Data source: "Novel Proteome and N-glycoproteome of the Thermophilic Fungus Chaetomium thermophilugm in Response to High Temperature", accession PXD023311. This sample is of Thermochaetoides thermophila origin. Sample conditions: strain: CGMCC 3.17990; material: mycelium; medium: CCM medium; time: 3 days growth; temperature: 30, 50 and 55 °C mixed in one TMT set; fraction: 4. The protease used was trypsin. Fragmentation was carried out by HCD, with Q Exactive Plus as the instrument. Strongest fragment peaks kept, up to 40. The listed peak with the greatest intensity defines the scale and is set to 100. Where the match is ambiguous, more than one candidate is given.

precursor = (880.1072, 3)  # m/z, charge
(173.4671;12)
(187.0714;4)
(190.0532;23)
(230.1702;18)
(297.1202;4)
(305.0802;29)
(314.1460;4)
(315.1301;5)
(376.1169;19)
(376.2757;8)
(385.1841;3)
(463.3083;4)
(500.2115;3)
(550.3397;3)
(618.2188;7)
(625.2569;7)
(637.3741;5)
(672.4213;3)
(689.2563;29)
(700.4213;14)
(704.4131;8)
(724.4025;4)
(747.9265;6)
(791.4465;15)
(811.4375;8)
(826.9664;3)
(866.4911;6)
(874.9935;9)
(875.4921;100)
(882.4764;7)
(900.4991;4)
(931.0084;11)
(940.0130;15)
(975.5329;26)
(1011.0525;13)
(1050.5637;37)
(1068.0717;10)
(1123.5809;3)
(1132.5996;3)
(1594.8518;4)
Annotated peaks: [(376.2757, "y1 +K(+229.16)"), (463.3083, "y2 +S"), (550.3397, "y3 +S"), (637.3741, "y4 +S"), (724.4025, "y5 +S"), (811.4375, "y6 +S"), (882.4764, "y7 +A"), (1050.5637, "y9 +PA"), (704.4131, "y10++ +K(+229.16)"), (747.9265, "y11++ +S"), (791.4465, "y12++ +S"), (826.9664, "y13++ +A"), (875.4921, "y14++ +P"), (940.0130, "y15++ +E"), (975.5329, "y16++ +A"), (1011.0525, "y17++ +A"), (1068.0717, "y18++ +N"), (190.0532, "b1 +(+42.01)-M(+15.99)"), (305.0802, "b2 +D"), (376.1169, "b3 +A"), (618.2188, "b5 +QN"), (689.2563, "b6 +A"), (866.4911, "y14-H2O++"), (931.0084, "y15-H2O++"), (1123.5809, "y19-NH3++"), (625.2569, "b6-CH4SO"), (187.0714, "int DA"), (314.1460, "int AQN"), (315.1301, "int DAQ"), (385.1841, "int AQNA"), (700.4213, "int PASSK(+229.16)"), (230.1702, "cleaved tag")]
Sequences that fit:
1. (+42.01)-M(+15.99)DAQNAAEPASSK(+229.16)PAASSSSSK(+229.16) (secure)
Elemental formula: C102[13C]8H182N28[15N]2O42S | Monoisotopic mass: 2637.2958 Da | Bonds covered: 20 of 21 | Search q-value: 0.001 | Protein: NAD-independent histone deacetylase-like protein (CTHT_0024130, G0S5A6) | Observed mass: 2637.300 Da | Order not fixed by the main ion series: P14-A15